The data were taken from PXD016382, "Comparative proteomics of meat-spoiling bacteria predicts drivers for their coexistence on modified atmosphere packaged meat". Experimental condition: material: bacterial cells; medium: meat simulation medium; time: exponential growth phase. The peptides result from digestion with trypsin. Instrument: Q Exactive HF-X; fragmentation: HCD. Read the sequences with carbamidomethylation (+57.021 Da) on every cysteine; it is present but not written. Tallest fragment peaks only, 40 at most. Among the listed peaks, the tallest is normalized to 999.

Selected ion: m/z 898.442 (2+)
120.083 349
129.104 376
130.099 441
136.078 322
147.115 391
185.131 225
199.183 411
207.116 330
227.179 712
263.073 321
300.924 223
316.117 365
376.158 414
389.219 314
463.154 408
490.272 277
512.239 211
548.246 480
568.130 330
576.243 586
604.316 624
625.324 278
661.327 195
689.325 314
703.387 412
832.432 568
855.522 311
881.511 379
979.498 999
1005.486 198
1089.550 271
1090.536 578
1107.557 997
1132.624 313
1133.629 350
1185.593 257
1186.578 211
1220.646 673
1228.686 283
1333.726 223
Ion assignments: 147.115: y1 | 389.219: y3 | 490.272: y4 | 604.316: y5 | 703.387: y6 | 832.432: y7 | 979.498: y8 | 1107.557: y9 | 1220.646: y10 | 1333.726: y11 | 316.117: b3 | 463.154: b4 | 576.243: b5 | 689.325: b6 | 129.104: y1-18 | 1089.550: y9-18 | 1090.536: y9-17 | 512.239: b5-64 | 625.324: b6-64 | 548.246: a5 | 661.327: a6 | 199.183: int(LL-28) | 227.179: int(LL) | 263.073: int(DM(ox)) | 376.158: int(DM(ox)L) | 120.083: immonium F
Interpretation: AEDM(ox)LLQFEVNTNQK
Confidence: very high, 99%
PTMs: oxidation on M4
Explained intensity: 74%
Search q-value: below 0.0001
Residues whose order the peaks leave open: A1-D3, N13-Q14